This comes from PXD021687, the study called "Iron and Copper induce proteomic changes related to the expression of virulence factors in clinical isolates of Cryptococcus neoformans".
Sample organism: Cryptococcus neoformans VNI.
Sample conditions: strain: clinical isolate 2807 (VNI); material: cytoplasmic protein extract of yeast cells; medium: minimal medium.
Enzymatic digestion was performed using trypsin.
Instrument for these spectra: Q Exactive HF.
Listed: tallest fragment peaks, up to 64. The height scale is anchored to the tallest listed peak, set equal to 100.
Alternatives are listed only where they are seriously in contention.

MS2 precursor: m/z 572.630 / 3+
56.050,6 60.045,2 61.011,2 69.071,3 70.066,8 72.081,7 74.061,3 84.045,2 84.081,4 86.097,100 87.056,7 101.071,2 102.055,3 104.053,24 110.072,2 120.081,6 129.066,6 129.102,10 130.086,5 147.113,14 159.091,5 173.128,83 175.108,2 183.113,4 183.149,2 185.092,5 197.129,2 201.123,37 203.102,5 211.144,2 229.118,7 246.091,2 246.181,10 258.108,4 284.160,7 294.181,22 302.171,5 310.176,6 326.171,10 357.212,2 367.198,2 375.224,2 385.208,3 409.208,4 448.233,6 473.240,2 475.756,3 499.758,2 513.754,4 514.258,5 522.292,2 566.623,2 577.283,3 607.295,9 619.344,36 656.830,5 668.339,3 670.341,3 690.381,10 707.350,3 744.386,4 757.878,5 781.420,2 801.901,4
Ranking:
1. IDERPGLNMAPLDFK (confident, 99%)
Modified residues: none | Elemental formula: C76H122N20O23S | Theoretical neutral mass: 1714.8712 Da | Matched intensity: 64% | Bond coverage: 12 of 14 | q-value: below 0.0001
Peak identities: imm(P) = 70.066 | y1(2+) = 74.061 | imm(E-H2O) = 84.045 | imm(K-NH3) = 84.081 | imm(L/I) = 86.097 | imm(N) = 87.056 | imm(E) = 102.055 | imm(M) = 104.053 | imm(F) = 120.081 | y1-H2O = 129.102 | y1-NH3 = 130.086 | y1 = 147.113 | internal PL-CO = 183.149 | a2 = 201.123 | internal PL = 211.144 | b2 = 229.118 | internal NM = 246.091 | y2 = 294.181 | y5(2+) = 310.176 | internal PLD = 326.171 | y3 = 409.208 | b8(2+) = 448.233 | internal PLDF = 473.240 | b9(2+) = 513.754 | b4 = 514.258 | y4 = 522.292 | precursor-H2O(3+) = 566.623 | y5 = 619.344 | b6 = 668.339 | y6 = 690.381 | y13(2+) = 744.386 | b7 = 781.420 | y14(2+) = 801.901